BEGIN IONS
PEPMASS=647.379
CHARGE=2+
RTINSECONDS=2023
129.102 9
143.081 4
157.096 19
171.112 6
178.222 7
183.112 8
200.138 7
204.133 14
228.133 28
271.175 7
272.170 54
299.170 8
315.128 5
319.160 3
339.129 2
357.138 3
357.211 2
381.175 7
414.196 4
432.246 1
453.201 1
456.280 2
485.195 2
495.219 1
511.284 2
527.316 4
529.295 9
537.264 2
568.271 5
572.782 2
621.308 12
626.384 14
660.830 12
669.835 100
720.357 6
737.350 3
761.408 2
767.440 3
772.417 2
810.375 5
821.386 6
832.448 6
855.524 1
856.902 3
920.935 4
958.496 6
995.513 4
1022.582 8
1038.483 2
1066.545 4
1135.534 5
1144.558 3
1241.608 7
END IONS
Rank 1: AVLDKVPALDPR
Estimated confidence: 90%
Also possible: none close
Modifications: none; Share of listed intensity explained: 20%; Cleavages seen: 4 of 11; Protein match: Beta-ketoadipyl CoA thiolase (MSMEG_5273, A0R2Y1); Residues whose order the peaks leave open: A1-V2, L3-K5, P7-D10, P11-R12
Ion assignments: b2 171.11 | y2 272.17 | b5 527.32 | b6 626.38 | y7 767.44 | b10 1022.58
Likely co-fragmented peptide: VGAADSTPPADWDKPLDGK, charge 3, m/z 647.32; its peaks: b2 157.10 | y2 204.13 | b3 228.13 | b4 299.17 | y3 319.16 | b5 414.20 | y4 432.25 | y5 529.30 | y7 772.42 | y8 958.50 | y10 1144.56 | y11 1241.61

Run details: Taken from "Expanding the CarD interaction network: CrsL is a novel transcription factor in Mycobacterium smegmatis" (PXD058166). The sample originates from Mycolicibacterium smegmatis. Recorded for this sample: material: cells; genotype: ApeB-FLAG; treatment: anhydrotetracycline induction; dose: 10 ng/mL anhydrotetracycline; time: stationary phase (24 h); medium: Middlebrook 7H9 with 0.2% glycerol and 0.05% Tween 80; extract: anti-FLAG immunoprecipitation eluate. Proteolysis was carried out with trypsin. Fragmentation by HCD; spectra measured on Orbitrap Fusion Lumos.